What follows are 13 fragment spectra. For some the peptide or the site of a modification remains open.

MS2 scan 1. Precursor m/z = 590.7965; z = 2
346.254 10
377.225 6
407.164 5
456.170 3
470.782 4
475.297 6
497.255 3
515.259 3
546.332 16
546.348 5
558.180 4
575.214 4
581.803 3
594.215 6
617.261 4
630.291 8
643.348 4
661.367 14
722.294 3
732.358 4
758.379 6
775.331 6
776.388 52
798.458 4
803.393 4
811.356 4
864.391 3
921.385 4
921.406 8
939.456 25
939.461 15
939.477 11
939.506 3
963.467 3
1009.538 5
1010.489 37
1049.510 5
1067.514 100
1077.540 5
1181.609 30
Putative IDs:
1. IGAYDDAEKAK (99%)
Peak annotations: 475.297 -> y4 | 546.332 -> y5 | 661.367 -> y6 | 776.388 -> y7 | 939.456 -> y8 | 1010.489 -> y9 | 1067.514 -> y10 | 643.348 -> y6-H2O | 758.379 -> y7-H2O | 1049.510 -> y10-H2O | 617.261 -> b6-H2O | 581.803 -> parent-H2O++ | 407.164 -> internal-GAYD

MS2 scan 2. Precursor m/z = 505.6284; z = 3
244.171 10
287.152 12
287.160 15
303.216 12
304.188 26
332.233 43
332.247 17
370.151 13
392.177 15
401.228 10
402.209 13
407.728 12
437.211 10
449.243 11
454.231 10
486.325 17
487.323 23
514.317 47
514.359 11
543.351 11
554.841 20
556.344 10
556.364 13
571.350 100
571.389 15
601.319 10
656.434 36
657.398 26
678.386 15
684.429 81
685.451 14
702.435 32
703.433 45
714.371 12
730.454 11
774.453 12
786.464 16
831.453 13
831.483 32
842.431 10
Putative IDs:
1. RFPIGLEEQIK[Carbamidomethyl]K (35%)
2. other (65%)
Peak annotations: 332.233 -> y2 | 831.453 -> y6 | 401.228 -> b3 | 514.317 -> b4 | 571.350 -> b5 | 684.429 -> b6 | 556.344 -> y4-NH3 | 407.728 -> y6-NH3++ | 287.152 -> b2-NH3 | 486.325 -> a4

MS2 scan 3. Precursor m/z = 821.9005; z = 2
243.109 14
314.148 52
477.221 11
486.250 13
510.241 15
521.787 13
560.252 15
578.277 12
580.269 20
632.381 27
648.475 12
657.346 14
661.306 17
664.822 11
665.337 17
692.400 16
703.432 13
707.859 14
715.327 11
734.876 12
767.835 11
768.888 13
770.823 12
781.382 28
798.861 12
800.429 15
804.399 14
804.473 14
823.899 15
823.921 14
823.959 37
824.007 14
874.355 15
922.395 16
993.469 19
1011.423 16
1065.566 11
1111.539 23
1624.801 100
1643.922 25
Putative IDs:
1. [Carbamidomethyl]-AGGAYTM[Oxidation]NTASAVTVR (40%)
2. other (60%)
Peak annotations: 632.381 -> y6 | 804.473 -> y8 | 1065.566 -> y10 | 665.337 -> y12++ | 243.109 -> b3 | 314.148 -> b4 | 477.221 -> b5 | 1011.423 -> b10 | 560.252 -> b6-H2O | 922.395 -> b9-H2O

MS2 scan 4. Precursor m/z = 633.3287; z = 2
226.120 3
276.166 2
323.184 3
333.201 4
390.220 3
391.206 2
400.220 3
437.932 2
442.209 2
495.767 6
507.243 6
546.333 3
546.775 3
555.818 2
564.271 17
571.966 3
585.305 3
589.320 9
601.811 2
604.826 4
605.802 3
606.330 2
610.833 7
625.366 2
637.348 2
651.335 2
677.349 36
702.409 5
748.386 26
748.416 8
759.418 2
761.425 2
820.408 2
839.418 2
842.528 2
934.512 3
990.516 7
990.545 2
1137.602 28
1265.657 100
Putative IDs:
1. GAFGK[Carbamidomethyl]ALGTC[Carbamidomethyl]AR (75%)
2. other (25%)
Peak annotations: 507.243 -> y4 | 564.271 -> y5 | 677.349 -> y6 | 748.386 -> y7 | 990.516 -> y9 | 495.767 -> y9++ | 1137.602 -> y10 | 604.826 -> y11++ | 589.320 -> b6 | 702.409 -> b7 | 759.418 -> b8 | 1265.657 -> parent | 390.220 -> internal-FGK[Carbamidomethyl]

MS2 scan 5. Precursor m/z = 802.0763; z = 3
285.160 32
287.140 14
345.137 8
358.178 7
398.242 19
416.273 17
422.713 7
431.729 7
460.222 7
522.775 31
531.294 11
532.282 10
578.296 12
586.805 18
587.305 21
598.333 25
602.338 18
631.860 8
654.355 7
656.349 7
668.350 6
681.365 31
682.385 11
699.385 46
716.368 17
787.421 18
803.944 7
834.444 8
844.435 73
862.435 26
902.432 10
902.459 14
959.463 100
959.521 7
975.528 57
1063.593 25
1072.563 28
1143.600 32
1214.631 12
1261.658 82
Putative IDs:
1. [Carbamidomethyl]-VQLAETYLSQAALGDANADAIGR (75%)
2. other (25%)
Peak annotations: 416.273 -> y4 | 531.294 -> y5 | 602.338 -> y6 | 716.368 -> y7 | 787.421 -> y8 | 902.432 -> y9 | 959.463 -> y10 | 1072.563 -> y11 | 1143.600 -> y12 | 1214.631 -> y13 | 285.160 -> b2 | 398.242 -> b3 | 598.333 -> b5 | 699.385 -> b6 | 862.435 -> b7 | 975.528 -> b8 | 1261.658 -> b11 | 681.365 -> b6-H2O | 844.435 -> b7-H2O | 834.444 -> a7 | 287.140 -> internal-SQA | 358.178 -> internal-SQAA

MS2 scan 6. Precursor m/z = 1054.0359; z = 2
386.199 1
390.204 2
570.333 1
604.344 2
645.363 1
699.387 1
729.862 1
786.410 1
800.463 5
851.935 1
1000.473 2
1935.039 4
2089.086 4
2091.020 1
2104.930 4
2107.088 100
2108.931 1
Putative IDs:
1. [Carbamidomethyl]-DGKLVESGFTTDPVTIENK (25%)
2. DGK[Carbamidomethyl]LVESGFTTDPVTIENK (10%)
3. D[Carbamidomethyl]GKLVESGFTTDPVTIENK (5%)
4. other (60%)
Peak annotations, taking the likeliest candidate: 390.204 -> y3 | 604.344 -> y5 | 800.463 -> y7 | 1935.039 -> y18 | 570.333 -> b5 | 786.410 -> b7 | 2107.088 -> parent

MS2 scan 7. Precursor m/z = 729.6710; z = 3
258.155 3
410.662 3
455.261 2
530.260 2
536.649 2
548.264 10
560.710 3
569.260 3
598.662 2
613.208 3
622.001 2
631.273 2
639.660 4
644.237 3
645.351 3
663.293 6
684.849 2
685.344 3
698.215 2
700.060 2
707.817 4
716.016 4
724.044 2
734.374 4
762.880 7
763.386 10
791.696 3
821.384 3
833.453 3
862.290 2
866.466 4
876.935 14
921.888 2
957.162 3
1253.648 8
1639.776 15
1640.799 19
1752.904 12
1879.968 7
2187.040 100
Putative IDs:
1. C[Pyro-carbamidomethyl]YKLDGVDDTEEYLATRR (40%)
2. other (60%)
Peak annotations: 1253.648 -> y10 | 734.374 -> y12++ | 762.880 -> y13++ | 1639.776 -> y14 | 876.935 -> y15++ | 548.264 -> b4 | 663.293 -> b5 | 530.260 -> b4-H2O | 631.273 -> b11-H2O++ | 2187.040 -> parent | 763.386 -> y13++ 13C

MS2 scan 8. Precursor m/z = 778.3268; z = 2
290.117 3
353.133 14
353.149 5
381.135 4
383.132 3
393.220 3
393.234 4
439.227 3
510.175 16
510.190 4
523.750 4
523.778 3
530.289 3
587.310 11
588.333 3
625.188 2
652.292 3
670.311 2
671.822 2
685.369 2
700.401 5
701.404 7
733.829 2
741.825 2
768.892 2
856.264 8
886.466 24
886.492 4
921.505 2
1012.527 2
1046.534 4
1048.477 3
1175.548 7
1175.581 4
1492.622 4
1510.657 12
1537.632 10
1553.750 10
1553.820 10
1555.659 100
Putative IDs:
1. [Carbamidomethyl]-C[Carbamidomethyl]YEC[Carbamidomethyl]GELGHFAR (75%)
2. other (25%)
Peak annotations: 393.220 -> y3 | 530.289 -> y4 | 587.310 -> y5 | 700.401 -> y6 | 886.466 -> y8 | 523.750 -> y9++ | 1175.548 -> y10 | 510.175 -> b3 | 856.264 -> b6 | 353.133 -> a2 | 1555.659 -> parent

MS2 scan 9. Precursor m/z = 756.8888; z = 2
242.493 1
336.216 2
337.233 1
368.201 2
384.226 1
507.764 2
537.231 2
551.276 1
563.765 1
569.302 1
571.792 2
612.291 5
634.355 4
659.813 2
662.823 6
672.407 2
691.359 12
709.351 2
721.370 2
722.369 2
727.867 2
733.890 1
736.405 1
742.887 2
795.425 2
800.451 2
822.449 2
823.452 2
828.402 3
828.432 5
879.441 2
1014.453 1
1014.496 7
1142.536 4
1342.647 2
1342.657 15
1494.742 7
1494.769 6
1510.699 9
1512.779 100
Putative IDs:
1. AVSLQGQ[Deamidated]HGPFQSR (75%)
2. other (25%)
Peak annotations: 691.359 -> y6 | 828.402 -> y7 | 1014.496 -> y9 | 1142.536 -> y10 | 1342.647 -> y12 | 721.370 -> y13++ | 879.441 -> b9 | 662.823 -> y12-H2O++

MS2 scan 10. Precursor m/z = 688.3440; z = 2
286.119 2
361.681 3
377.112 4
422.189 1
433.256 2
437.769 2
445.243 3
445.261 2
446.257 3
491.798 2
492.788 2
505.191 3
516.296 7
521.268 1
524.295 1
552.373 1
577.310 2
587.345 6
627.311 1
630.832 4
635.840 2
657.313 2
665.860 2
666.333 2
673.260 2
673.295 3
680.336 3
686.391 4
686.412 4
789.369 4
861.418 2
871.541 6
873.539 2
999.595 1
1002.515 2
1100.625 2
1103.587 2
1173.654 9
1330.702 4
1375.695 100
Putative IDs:
1. DC[Carbamidomethyl]TQK[Carbamidomethyl]VAAGNVR (40%)
2. other (60%)
Peak annotations: 445.261 -> y4 | 516.296 -> y5 | 686.391 -> y7 | 999.595 -> y9 | 1100.625 -> y10 | 630.832 -> y11++ | 377.112 -> b3 | 789.369 -> b6 | 673.260 -> b5-NH3 | 422.189 -> b7-NH3++

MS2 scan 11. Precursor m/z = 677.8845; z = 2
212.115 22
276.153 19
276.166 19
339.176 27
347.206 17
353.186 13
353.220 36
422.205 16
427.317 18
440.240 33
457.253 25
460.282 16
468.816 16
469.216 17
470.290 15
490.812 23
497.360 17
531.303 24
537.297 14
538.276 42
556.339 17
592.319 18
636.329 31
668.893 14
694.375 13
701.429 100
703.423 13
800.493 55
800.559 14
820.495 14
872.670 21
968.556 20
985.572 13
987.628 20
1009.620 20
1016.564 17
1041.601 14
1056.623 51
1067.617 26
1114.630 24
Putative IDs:
1. QGIANAVGLALAEK (99%)
Peak annotations: 276.153 -> y2 | 460.282 -> y4 | 531.303 -> y5 | 701.429 -> y7 | 800.493 -> y8 | 985.572 -> y10 | 1056.623 -> y11 | 968.556 -> y10-NH3 | 353.186 -> b4-NH3 | 538.276 -> b6-NH3 | 668.893 -> parent-H2O++

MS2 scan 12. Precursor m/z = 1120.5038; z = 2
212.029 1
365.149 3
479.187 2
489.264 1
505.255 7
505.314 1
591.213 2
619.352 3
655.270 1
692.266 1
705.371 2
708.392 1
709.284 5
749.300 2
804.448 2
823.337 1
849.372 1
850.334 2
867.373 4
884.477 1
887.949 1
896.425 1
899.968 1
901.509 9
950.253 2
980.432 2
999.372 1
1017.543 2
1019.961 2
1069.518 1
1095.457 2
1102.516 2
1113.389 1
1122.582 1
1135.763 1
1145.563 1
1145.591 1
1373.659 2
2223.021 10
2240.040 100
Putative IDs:
1. SGGYENTGTLDEDPVSIGSWR (90%)
Peak annotations: 505.255 -> y4 | 705.371 -> y6 | 804.448 -> y7 | 1145.563 -> y10 | 1373.659 -> y12 | 1019.961 -> y18++ | 365.149 -> b4 | 709.284 -> b7 | 980.432 -> b10 | 1095.457 -> b11 | 884.477 -> y8-NH3 | 591.213 -> b6-NH3 | 850.334 -> b9-NH3

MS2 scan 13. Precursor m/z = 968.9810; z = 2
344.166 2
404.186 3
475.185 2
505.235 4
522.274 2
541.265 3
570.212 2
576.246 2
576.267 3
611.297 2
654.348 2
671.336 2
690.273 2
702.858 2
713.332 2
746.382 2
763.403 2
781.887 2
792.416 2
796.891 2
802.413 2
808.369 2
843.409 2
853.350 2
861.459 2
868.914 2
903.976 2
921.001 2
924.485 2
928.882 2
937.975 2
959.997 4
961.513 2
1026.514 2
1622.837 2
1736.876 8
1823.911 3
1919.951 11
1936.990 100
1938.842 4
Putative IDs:
1. ISPDQIKELAEHATSPSN (85%)
2. other (15%)
Peak annotations: 404.186 -> y4 | 505.235 -> y5 | 576.267 -> y6 | 713.332 -> y7 | 1026.514 -> y10 | 1736.876 -> y16 | 868.914 -> y16++ | 1823.911 -> y17 | 541.265 -> b5 | 654.348 -> b6 | 802.413 -> b15-NH3++ | 959.997 -> parent-H2O++ | 1936.990 -> parent

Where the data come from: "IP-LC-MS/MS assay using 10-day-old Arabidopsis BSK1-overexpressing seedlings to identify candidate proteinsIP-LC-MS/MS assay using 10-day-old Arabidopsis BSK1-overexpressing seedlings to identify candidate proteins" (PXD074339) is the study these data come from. The origin of the sample is Arabidopsis thaliana. Sample details: material: seedlings; time: 10 days; extract: anti-GFP immunoprecipitation. Enzymatic digestion was performed using trypsin. Run on timsTOF Pro, fragmented with CID.